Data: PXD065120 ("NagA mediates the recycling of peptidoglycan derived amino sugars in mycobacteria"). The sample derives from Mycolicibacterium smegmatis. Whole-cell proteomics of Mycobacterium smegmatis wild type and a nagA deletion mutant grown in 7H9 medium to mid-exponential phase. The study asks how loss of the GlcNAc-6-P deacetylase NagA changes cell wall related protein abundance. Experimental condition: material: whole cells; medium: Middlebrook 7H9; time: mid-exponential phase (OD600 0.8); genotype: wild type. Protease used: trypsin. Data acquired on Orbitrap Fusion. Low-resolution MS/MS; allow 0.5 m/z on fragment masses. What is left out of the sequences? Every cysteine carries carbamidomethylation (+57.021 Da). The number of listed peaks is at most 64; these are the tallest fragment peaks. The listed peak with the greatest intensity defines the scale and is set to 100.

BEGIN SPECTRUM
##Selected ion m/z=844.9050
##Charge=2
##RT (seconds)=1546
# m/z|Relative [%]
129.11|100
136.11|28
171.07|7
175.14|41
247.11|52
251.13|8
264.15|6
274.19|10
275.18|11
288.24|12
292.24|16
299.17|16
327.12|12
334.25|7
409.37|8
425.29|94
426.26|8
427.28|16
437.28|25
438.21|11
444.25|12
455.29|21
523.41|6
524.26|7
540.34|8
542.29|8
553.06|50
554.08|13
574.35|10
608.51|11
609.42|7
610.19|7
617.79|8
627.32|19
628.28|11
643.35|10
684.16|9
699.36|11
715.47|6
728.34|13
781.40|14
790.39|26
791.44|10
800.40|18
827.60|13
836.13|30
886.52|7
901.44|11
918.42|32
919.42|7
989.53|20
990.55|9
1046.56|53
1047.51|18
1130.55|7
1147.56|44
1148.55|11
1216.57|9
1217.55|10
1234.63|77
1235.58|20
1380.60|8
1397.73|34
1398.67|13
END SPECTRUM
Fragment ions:
- y1, 175.14
- y2, 288.24
- y3, 425.29
- y4, 540.34
- y5, 627.32
- y6, 790.39
- y7, 918.42
- y8, 989.53
- y9, 1046.56
- y10, 1147.56
- y10^2, 574.35
- y11, 1234.63
- y11^2, 617.79
- y12, 1397.73
- y12^2, 699.36
- b2, 292.24
- b3, 455.29
- b4, 542.29
- b5, 643.35
- y7-NH3, 901.44
- y10-NH3, 1130.55
- y11-H2O, 1216.57
- y11-NH3, 1217.55
- y12-NH3, 1380.60
- b2-H2O, 274.19
- b2-NH3, 275.18
- b3-H2O, 437.28
- b4-H2O, 524.26
- a2, 264.15
- a3, 427.28
- prec-H2O^2, 836.13
- immonium Y, 136.11
- y3+i, 426.26
- y6+i, 791.44
- y7+i, 919.42
- y8+i, 990.55
- y9+i, 1047.51
- y10+i, 1148.55
- y11+i, 1235.58
- y12+i, 1398.67
Proposed peptide: KYYSTGAQYSDHLR [secure]
Molecular formula: C75H109N21O24; Monoisotopic mass: 1687.7954 Da; Precursor error: +0.0 ppm; Intensity explained: 66%; Bonds covered: 12 of 13; Taxon: Mycolicibacterium smegmatis; Precursor neutral mass: 1687.795 Da; Residues whose order the peaks leave open: K1-Y2